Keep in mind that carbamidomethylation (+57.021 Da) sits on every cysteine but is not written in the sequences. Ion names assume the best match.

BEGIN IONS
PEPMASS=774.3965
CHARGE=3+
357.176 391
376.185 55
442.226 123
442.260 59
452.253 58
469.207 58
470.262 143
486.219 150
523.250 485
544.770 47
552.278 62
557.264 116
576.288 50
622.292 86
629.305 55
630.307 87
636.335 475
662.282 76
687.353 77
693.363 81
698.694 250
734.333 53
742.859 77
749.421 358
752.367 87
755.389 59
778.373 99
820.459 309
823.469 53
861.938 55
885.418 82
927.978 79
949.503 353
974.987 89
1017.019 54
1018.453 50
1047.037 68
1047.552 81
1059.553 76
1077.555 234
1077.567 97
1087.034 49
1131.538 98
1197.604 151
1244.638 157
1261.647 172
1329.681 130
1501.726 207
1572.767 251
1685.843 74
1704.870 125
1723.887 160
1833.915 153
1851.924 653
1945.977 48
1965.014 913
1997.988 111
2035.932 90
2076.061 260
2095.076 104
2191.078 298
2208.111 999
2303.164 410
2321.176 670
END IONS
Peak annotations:
y3 +DNK: 376.185
y4 +F: 523.250
y5 +I: 636.335
y6 +L: 749.421
y7 +A: 820.459
y8 +E: 949.503
y9 +Q: 1077.555
y15++: 861.938
y16 +E: 1851.924
y17 +L: 1965.014
y18++ +Q: 1047.037
y19 +D: 2208.111
b3 +IDQ: 357.176
b4 +L: 470.262
b9: 1018.453
b10 +L: 1131.538
b11 +I: 1244.638
b13 +QE: 1501.726
b14 +A: 1572.767
b15 +L: 1685.843
b17 +IF: 1945.977
y9-H2O: 1059.553
y15-H2O: 1704.870
y16-H2O: 1833.915
y18-NH3: 2076.061
y19-NH3: 2191.078
b4-H2O: 452.253
b10-H2O++: 557.264
b13-NH3++: 742.859
b14-NH3++: 778.373
p: 2321.176
DQLE internal: 486.219
Putative peptide: IDQLEGD[Dehydrated]HQLIQEALIFDNK [high, 85%]; alternatively none of these [very low, 15%]
Mods: dehydration on D7 | Molecular formula: C103H161N27O34 | Calculated monoisotopic mass: 2320.1699 Da | Error: -1.0 ppm | Explained intensity: 72% | Bond coverage: 14 of 19 | Protein match: Alpha-actinin-1 (ACTN1, P12814) | Protein positions: 685-704 | Taxon: Homo sapiens

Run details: Sample: Homo sapiens. The proteins underwent trypsin digestion. Instrument | timsTOF Pro. Charge deconvolution was applied to those fragments whose charge was readable.